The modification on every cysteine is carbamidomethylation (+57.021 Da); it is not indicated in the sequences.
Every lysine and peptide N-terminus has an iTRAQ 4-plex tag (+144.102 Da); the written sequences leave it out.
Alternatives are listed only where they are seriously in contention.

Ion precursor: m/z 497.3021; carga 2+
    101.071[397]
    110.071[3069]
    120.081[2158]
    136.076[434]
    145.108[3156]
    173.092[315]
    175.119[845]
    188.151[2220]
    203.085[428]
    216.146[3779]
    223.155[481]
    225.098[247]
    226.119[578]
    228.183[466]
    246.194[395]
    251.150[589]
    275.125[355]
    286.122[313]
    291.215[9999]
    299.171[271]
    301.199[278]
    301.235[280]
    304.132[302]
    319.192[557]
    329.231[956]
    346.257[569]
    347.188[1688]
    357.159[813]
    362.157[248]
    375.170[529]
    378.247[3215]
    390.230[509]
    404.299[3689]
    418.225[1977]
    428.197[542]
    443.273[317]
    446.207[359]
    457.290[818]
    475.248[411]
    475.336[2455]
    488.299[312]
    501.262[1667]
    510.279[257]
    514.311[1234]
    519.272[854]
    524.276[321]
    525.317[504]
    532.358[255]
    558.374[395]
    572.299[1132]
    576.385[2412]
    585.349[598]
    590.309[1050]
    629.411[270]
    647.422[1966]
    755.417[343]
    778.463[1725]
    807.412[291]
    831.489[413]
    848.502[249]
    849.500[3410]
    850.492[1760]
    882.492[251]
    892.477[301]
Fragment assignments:
cleaved tag	145.108
int AT	173.092
a1	188.151
int MA	203.085
b1	216.146
int MAT-H2O	286.122
y1	291.215
int MAT	304.132
a2	319.192
b2	347.188
int MATA	375.170
a3	390.230
y2	404.299
b3	418.225
y3	475.336
prec-H2O++	488.299
b4-H2O	501.262
b4	519.272
y4-H2O	558.374
b5-H2O	572.299
y4	576.385
b5	590.309
y5-H2O	629.411
y5	647.422
y6	778.463
Possible identities:
1) AMATAIK, probability 99%
Chemical formula: C38[13C]6H80N10[15N]2O11S
Precursor mass error: -3.6 ppm
Intensity explained: 60%
Cleavages seen: 6 of 6
Protein match: Prominin-1 (Prom1, O54990)
Taxon: Mus musculus
Measured neutral mass: 992.590 Da

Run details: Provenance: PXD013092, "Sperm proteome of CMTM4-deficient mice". The sample is from Mus musculus. The sample: material: sperm; itraq mix: Cmtm4 knockout and wild type. Digest: trypsin. The experiment used Q Exactive as its mass spectrometer.